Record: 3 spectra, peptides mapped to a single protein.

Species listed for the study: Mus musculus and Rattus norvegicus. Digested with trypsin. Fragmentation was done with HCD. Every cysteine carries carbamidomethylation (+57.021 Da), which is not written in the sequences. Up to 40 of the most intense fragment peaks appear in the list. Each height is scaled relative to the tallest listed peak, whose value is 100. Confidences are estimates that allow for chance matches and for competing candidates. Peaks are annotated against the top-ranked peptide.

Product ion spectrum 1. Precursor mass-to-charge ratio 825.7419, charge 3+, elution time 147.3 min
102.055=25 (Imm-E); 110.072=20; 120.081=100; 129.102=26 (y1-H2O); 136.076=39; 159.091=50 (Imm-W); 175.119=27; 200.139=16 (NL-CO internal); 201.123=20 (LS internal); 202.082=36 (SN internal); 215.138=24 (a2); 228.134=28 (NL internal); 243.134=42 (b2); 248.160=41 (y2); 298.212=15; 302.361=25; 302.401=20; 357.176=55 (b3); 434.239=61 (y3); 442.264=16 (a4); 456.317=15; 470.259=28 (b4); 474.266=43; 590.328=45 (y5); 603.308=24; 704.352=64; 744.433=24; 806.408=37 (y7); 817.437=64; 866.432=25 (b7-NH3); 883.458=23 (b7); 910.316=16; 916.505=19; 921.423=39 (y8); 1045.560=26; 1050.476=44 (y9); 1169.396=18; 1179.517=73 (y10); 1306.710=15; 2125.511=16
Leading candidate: IENLLNWLSNVEEDSEGVWTK
Confidence in the match: 0.99

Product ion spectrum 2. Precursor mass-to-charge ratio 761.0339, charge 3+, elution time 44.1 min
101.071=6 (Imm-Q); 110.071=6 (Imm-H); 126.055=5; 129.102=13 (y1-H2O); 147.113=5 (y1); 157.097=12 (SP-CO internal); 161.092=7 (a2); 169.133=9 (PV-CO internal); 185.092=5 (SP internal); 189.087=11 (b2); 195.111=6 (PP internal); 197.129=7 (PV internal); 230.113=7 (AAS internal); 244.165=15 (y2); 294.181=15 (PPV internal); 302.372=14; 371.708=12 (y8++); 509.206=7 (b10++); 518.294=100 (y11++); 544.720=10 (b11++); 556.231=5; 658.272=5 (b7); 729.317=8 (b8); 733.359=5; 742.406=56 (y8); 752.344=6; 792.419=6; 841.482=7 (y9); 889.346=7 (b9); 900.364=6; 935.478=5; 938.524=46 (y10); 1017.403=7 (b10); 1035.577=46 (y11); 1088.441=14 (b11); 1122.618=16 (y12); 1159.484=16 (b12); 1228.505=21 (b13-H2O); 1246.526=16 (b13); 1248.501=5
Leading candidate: STSASSHACQAASPPVPAAASTPK
Confidence in the match: 0.99

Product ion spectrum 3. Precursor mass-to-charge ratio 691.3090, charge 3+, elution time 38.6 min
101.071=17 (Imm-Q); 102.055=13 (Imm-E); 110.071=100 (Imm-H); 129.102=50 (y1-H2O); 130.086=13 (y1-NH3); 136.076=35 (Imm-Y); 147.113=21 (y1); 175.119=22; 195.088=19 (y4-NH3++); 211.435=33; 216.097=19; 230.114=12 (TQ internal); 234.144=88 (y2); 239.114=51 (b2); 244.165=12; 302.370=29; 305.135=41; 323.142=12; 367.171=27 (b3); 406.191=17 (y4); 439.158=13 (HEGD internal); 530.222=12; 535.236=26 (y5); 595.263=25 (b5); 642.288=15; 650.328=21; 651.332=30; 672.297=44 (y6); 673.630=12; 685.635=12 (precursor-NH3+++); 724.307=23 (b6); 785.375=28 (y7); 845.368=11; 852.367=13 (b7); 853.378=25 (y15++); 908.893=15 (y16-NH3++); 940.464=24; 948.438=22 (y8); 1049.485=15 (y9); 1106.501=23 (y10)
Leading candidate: HTQPMEQNGTYLHEGDSK
Confidence in the match: 0.99

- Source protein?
  Dystonin (Dst, Q91ZU6, Mus musculus).